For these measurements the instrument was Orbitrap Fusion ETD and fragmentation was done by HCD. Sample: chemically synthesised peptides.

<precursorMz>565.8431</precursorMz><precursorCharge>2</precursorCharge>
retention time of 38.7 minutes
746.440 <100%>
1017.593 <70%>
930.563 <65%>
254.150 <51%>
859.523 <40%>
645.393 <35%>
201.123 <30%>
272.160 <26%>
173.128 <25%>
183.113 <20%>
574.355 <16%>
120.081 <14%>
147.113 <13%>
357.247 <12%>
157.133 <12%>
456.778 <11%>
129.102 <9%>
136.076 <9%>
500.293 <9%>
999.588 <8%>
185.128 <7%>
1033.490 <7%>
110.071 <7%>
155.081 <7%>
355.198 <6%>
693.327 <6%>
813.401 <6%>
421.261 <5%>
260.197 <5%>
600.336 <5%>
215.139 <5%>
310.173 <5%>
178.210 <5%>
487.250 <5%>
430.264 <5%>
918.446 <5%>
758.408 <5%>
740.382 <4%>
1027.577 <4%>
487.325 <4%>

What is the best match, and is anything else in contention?
#1 ISALTASNLLK (99%)

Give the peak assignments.
129.102 y1-H2O | 147.113 y1 | 157.133 int AL-CO | 173.128 a2 | 183.113 b2-H2O | 185.128 int AL | 201.123 b2 | 215.139 int LT | 254.150 b3-H2O | 260.197 y2 | 272.160 b3 | 421.261 y8-H2O(2+) | 430.264 y8(2+) | 456.778 y9-H2O(2+) | 487.325 y4 | 500.293 y10-H2O(2+) | 574.355 y5 | 645.393 y6 | 746.440 y7 | 758.408 b8 | 859.523 y8 | 930.563 y9 | 999.588 y10-H2O | 1017.593 y10

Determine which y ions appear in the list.
y1, y2, y4, y5, y6, y7, y8, y9 and y10.

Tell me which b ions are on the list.
b2, b3 and b8.

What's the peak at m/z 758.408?
The peak at m/z 758.408 belongs to b8, i.e. the first 8 residues (ISALTASN), charge 1+.

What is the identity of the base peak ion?
The ion observed at m/z 746.440 is y7. It represents the last 7 residues (TASNLLK), charge 1+.